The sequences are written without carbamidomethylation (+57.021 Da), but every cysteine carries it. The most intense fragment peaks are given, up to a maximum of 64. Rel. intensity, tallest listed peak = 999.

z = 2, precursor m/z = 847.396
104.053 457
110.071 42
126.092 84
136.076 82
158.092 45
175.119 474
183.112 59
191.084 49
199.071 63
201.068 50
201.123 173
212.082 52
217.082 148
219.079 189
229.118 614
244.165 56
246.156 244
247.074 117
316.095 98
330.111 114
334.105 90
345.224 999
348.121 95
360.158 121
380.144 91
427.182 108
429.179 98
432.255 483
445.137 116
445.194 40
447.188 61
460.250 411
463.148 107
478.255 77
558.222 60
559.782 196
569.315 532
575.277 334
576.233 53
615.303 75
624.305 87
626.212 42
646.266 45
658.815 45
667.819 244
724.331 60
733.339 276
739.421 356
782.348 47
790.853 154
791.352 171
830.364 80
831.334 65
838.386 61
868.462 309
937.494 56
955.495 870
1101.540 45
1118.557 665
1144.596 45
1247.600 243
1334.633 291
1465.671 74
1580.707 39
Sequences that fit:
1. IDMSEYSEK[Acetyl]HSVAR (prob. 99%)
Modifications: acetylation on K9
Molecular formula: C71H112N20O26S
Calculated monoisotopic mass: 1692.7777 Da
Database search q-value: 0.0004
Organism: Streptomyces coelicolor
Precursor neutral mass: 1692.777 Da
Annotated peaks: imm. M = 104.053; imm. H = 110.071; imm. K(ac)-NH3 = 126.092; imm. Y = 136.076; y1-NH3 = 158.092; y1 = 175.119; int MS-CO = 191.084; int SE-H2O = 199.071; int MS-H2O = 201.068; a2 = 201.123; int SE = 217.082; int MS = 219.079; b2 = 229.118; y2 = 246.156; int DM = 247.074; int DMS-H2O = 316.095; int MSE-H2O = 330.111; int DMS = 334.105; y3 = 345.224; int MSE = 348.121; b3 = 360.158; int SEY = 380.144; b4-H2O = 429.179; y4 = 432.255; b4 = 447.188; int DMSE = 463.148; y8²⁺ = 478.255; b5-H2O = 558.222; y9²⁺ = 559.782; y5 = 569.315; b5 = 576.233; y10-H2O²⁺ = 615.303; y10²⁺ = 624.305; y11-H2O²⁺ = 658.815; y11²⁺ = 667.819; y12-H2O²⁺ = 724.331; y12²⁺ = 733.339; y6 = 739.421; y13²⁺ = 790.853; y13²⁺+i = 791.352; precursor-H2O²⁺ = 838.386; y7 = 868.462; y8 = 955.495; y9-NH3 = 1101.540; y9 = 1118.557; y10 = 1247.600; y11 = 1334.633; y12 = 1465.671; y13 = 1580.707

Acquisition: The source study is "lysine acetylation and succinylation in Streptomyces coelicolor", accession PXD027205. Species of origin: Streptomyces coelicolor. The study maps lysine acetylation and succinylation in Streptomyces coelicolor and tests how deleting the sirtuin-type deacylases CobB1 and CobB2 changes them. Wild type was profiled for the acetylome, and wild type, ∆SccobB1 and ∆SccobB2 were quantified in three biological replicates after antibody enrichment of acetylated or succinylated peptides. Recorded for this sample: strain: M145; material: mycelium cells; medium: TSB with 50 mM glucose; time: log phase, 2 days. Digestion enzyme: trypsin. Mass spectrometer: Q Exactive HF-X. Fragmentation method: HCD.